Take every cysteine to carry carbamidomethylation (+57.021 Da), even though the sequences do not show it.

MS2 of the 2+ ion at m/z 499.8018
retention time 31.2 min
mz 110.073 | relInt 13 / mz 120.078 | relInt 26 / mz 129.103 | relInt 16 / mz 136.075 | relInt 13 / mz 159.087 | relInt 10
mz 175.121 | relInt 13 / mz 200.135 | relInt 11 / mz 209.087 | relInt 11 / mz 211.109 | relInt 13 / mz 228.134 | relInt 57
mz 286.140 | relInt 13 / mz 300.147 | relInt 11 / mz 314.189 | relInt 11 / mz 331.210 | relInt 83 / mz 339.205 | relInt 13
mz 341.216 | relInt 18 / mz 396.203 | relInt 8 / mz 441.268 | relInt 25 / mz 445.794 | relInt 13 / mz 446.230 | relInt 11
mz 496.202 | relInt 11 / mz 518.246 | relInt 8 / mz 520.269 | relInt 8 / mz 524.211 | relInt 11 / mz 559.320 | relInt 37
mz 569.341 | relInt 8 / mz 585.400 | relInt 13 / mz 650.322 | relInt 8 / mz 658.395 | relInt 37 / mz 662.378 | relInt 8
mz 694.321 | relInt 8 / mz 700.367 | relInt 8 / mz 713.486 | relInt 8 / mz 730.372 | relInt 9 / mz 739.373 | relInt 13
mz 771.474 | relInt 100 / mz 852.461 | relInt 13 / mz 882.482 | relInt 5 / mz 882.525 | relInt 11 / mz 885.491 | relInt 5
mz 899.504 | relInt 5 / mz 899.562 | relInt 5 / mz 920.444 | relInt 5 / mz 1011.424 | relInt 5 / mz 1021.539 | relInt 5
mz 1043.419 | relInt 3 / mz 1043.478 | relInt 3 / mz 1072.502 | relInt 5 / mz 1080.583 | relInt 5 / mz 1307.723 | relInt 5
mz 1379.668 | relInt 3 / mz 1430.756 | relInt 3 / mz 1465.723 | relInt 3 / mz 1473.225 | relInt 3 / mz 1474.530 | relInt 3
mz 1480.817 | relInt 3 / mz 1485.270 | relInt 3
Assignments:
| m/z | ion |
|---|---|
| 175.121 | y1 |
| 331.210 | y3 |
| 446.230 | y4 |
| 559.320 | y5 |
| 658.395 | y6 |
| 771.474 | y7 |
| 228.134 | b2 |
| 341.216 | b3 |
| 441.268 | y8-18^2 |
| 211.109 | b2-17 |
| 286.140 | LDG internal |
Candidate peptides:
1. VQLVLDGVR	firm, 99%
Calculated mass: 997.5920 Da
Mass error: -3.0 ppm
Matched intensity: 52%
Bond coverage: 6 of 8
Observed mass: 997.589 Da

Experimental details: Sample organism: Oryctolagus cuniculus cuniculus. Experimental condition: strain: paternal line R; material: spermatozoa. Peptides were produced with trypsin as the protease. The peptides were measured on TripleTOF 5600.